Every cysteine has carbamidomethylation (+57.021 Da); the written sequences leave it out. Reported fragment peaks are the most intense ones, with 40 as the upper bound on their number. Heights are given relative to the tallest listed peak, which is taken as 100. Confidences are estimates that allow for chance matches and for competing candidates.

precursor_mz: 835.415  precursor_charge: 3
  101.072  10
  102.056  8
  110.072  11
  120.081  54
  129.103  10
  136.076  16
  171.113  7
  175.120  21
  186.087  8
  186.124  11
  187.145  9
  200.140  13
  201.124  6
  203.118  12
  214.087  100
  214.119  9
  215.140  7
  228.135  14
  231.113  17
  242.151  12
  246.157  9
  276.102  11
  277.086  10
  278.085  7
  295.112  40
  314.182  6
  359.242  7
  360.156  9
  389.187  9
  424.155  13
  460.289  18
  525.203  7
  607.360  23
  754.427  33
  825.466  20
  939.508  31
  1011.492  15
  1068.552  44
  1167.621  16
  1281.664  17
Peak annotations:
ion	m/z
imm(F)	120.081
y9	1068.552
b2	295.112
y6	754.427
y8	939.508
y5	607.360
y1	175.120
y7	825.466
y4	460.289
y11	1281.664
b2-CH4SO	231.113
y10	1167.621
internal NI	228.135
internal NI-CO	200.140
b3	424.155
internal NV-CO	186.124
internal M(+15.99)E	277.086
internal TL-CO	187.145
b3-CH4SO	360.156
internal NV	214.119
y2	246.157
internal AN	186.087
imm(E)	102.056
y3	359.242
b4	525.203
internal TL	215.140
internal AK(+114.04)	314.182
Putative IDs:
* FM(+15.99)ETSAK(+114.04)ANINVENAFFTLAR: 0.99
Mods: oxidation on M2 and a diglycine remnant of ubiquitin on K7
Bonds covered: 14 of 20
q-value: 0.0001
Protein: Ras-related protein Rab-8A (RAB8A, P61006)
Position in protein: 147-167
Neutral mass: 2503.223 Da

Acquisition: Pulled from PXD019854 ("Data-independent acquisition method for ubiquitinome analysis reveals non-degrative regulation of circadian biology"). Species of origin: Homo sapiens. Sample conditions: strain: U2OS; material: cells; treatment: MG132 (proteasome inhibitor); dose: 10 µM; time: 4 h; medium: DMEM with 10% fetal bovine serum; extract: diGly (K-ε-GG) antibody enrichment; fraction: pool P1. Digest: trypsin. Measured on Q Exactive (HCD).